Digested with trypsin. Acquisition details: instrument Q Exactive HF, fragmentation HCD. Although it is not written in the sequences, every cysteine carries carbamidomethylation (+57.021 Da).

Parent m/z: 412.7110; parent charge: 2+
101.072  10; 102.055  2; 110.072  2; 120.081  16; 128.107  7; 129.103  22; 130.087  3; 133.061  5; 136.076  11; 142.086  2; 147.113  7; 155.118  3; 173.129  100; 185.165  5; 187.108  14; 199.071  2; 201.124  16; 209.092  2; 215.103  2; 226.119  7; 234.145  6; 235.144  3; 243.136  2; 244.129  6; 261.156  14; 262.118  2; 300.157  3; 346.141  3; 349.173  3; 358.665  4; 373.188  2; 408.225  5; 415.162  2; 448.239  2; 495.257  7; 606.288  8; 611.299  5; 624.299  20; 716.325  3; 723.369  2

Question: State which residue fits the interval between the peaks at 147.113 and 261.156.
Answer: For a gap of 114.043, the match is asparagine (N), with residue mass 114.043.

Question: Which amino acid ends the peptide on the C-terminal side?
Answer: K = lysine.

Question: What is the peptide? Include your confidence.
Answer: {"TVESFNK": 0.99}

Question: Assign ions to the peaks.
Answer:
m/z 147.113: y1
m/z 261.156: y2
m/z 408.225: y3
m/z 495.257: y4
m/z 624.299: y5
m/z 723.369: y6
m/z 201.124: b2
m/z 129.103: y1-H2O
m/z 130.087: y1-NH3
m/z 244.129: y2-NH3
m/z 606.288: y5-H2O
m/z 173.129: a2
m/z 262.118: int. FN
m/z 102.055: E immonium
m/z 120.081: F immonium